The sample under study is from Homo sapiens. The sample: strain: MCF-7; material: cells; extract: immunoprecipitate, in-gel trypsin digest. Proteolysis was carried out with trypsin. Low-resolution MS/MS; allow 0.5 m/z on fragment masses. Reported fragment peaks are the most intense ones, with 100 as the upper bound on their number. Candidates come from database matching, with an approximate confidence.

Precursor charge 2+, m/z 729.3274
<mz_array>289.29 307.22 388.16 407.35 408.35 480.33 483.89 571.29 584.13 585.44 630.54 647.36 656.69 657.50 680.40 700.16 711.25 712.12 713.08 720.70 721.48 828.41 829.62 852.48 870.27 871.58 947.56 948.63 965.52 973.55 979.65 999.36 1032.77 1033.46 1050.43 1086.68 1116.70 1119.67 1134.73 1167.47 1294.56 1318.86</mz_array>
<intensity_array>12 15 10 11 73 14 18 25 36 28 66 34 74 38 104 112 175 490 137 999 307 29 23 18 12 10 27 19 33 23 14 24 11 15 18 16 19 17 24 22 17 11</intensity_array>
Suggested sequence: QYNSHKEYTC[Carbamidomethyl]K
Conf.: 99%
Molecular formula: C62H92N18O21S; Cleavages seen: 7 of 10; Precursor neutral mass: 1456.640 Da; Stretches of unproven order: Q1-Y2, N3-S4, C10-K11
Assignments: 720.70 [prec-H2O(2+)], 700.16 [y5], 408.35 [y3], 630.54 [b5], 584.13 [y9(2+)], 965.52 [y7], 828.41 [y6], 947.56 [y7-H2O], 571.29 [y4], 1134.73 [b9-NH3], 948.63 [y7-H2O+i], 307.22 [y2]